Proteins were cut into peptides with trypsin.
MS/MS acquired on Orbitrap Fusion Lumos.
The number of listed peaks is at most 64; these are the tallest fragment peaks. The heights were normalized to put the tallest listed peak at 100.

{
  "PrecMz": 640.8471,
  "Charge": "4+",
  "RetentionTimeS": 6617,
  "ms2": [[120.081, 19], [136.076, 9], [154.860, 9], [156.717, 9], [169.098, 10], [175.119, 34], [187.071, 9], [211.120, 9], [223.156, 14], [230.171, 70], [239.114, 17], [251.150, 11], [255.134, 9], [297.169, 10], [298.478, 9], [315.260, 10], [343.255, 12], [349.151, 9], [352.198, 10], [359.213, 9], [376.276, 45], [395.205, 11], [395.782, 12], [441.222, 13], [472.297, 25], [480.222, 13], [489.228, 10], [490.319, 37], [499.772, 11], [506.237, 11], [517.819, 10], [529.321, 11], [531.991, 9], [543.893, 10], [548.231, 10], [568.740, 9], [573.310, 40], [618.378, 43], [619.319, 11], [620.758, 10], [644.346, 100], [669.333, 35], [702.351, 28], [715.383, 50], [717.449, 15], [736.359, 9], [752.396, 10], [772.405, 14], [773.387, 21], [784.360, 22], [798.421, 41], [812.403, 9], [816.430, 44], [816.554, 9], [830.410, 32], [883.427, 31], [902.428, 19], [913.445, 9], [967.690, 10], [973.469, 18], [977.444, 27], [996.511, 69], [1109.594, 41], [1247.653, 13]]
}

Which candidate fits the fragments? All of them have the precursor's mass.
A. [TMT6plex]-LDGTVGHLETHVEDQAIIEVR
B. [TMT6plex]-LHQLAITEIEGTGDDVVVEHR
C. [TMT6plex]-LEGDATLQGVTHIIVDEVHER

[TMT6plex]-LEGDATLQGVTHIIVDEVHER, listed as C.

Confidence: firm, 99%
Peaks accounted for:
| m/z | ion |
|---|---|
| 175.119 | y1 |
| 441.222 | y3 |
| 669.333 | y5 |
| 784.360 | y6 |
| 883.427 | y7 |
| 996.511 | y8 |
| 1109.594 | y9 |
| 752.396 | y13²⁺ |
| 343.255 | b1 |
| 472.297 | b2 |
| 529.321 | b3 |
| 644.346 | b4 |
| 715.383 | b5 |
| 816.430 | b6 |
| 798.421 | b6-H2O |
| 315.260 | a1 |
| 187.071 | int. EG |
| 211.120 | int. TH-CO |
| 223.156 | int. HI-CO |
| 239.114 | int. TH |
| 251.150 | int. HI |
| 352.198 | int. THI |
| 395.205 | int. GVTH |
| 230.171 | whole tag |